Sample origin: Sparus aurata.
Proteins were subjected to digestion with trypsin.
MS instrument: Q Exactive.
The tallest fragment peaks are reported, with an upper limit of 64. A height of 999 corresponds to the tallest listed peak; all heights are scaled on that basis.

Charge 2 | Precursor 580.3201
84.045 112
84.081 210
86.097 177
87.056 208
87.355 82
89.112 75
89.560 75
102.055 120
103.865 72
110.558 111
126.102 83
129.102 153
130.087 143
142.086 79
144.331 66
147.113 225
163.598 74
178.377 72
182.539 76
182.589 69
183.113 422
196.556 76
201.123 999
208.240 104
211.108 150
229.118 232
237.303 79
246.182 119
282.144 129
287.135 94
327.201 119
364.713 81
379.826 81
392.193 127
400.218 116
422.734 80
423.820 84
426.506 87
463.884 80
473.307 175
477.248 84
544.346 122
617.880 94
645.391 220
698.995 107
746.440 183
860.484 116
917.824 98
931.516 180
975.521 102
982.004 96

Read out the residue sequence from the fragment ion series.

The precursor appears at m/z 580.3201 with charge 2+; its neutral mass is 1158.626 Da.

y fragments, read from the C-terminus, starting with one water and one proton (19.018):
y1 147.113: +128.095 = K
y2 246.182: +99.069 = V
y4 473.307: +227.125 = perhaps A + R, or L/I + N, or Q + V (order unknown)
y5 544.346: +71.039 = A
y6 645.391: +101.045 = T
y7 746.440: +101.049 = T
y8 860.484: +114.044 = N
y9 931.516: +71.032 = A
Spacing between the final y ion and MH+: 228.12 = perhaps D + L/I, or E + V (order unknown)

Partial sequence: <gap 228.12>ANTTA<gap 227.125>VK.

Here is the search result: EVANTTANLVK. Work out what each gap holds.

Gap 228.12 -> EV (228.111)
Gap 227.125 -> NL (227.127)
Calculated mass 1158.624 Da; observed 1158.626 Da.

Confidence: 0.99
Annotated peaks: 84.045 immonium E-H2O, 84.081 immonium K-NH3, 86.097 immonium L/I, 87.056 immonium N, 102.055 a1, 129.102 y1-H2O, 130.087 y1-NH3, 147.113 y1, 201.123 a2, 211.108 b2-H2O, 229.118 b2, 246.182 y2, 282.144 b3-H2O, 287.135 internal ANT, 327.201 internal NLV, 364.713 y7-H2O 2+, 400.218 internal TANL, 473.307 y4, 544.346 y5, 645.391 y6, 746.440 y7, 860.484 y8, 931.516 y9